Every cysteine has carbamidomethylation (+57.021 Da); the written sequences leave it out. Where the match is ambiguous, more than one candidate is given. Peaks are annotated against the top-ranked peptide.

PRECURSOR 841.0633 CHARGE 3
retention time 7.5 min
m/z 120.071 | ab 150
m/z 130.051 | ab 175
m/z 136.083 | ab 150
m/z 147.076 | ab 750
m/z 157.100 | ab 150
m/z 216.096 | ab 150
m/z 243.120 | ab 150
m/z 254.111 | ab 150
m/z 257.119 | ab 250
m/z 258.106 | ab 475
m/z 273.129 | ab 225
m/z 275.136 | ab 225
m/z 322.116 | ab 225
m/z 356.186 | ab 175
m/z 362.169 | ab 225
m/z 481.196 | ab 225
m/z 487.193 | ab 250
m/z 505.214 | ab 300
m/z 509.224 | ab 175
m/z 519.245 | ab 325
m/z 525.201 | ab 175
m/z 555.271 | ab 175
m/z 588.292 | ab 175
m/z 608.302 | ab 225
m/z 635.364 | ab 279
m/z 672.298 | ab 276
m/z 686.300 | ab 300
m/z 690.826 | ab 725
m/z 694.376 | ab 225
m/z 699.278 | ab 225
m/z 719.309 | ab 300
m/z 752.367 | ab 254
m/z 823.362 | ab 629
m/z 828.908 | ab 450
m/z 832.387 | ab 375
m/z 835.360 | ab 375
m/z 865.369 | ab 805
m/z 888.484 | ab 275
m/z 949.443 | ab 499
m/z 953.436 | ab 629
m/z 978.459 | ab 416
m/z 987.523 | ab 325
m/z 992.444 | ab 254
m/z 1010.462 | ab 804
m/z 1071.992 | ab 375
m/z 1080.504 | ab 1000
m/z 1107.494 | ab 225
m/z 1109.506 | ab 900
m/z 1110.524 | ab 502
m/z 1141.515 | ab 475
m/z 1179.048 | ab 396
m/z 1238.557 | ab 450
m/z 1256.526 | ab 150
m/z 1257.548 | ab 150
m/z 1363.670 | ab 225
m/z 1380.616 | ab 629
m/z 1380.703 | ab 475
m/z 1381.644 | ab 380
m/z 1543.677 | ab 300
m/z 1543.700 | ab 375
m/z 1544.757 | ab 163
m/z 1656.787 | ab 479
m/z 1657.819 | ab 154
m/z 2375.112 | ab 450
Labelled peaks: b20++ = 1080.504, b11 = 1109.506, y7 = 865.369, b10 = 1010.462, y1 = 147.076, b14++ = 690.826, b9 = 953.436, b14 = 1380.616, b16 = 1656.787, y9 = 1141.515, y2-NH3 = 258.106, b16++ = 828.908, b12 = 1238.557, b22 = 2375.112, y8 = 978.459, b22-H2O++ = 1179.048, b20-NH3++ = 1071.992, b15 = 1543.700, b10-H2O = 992.444, y2 = 275.136, y3 = 362.169, y1-NH3 = 130.051, b11++ = 555.271, SQ internal = 216.096
Best match: DDINSAHSLGVEAAYINQNFSQQ
Reliability: high, 90%
PTMs: none
Mass error: +6.5 ppm
Intensity explained: 53%
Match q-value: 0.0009
Neutral mass: 2520.168 Da

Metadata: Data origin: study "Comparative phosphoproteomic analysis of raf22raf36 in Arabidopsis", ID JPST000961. Source organism: Arabidopsis thaliana. Enzyme used for proteolysis: trypsin. Run on TripleTOF 5600.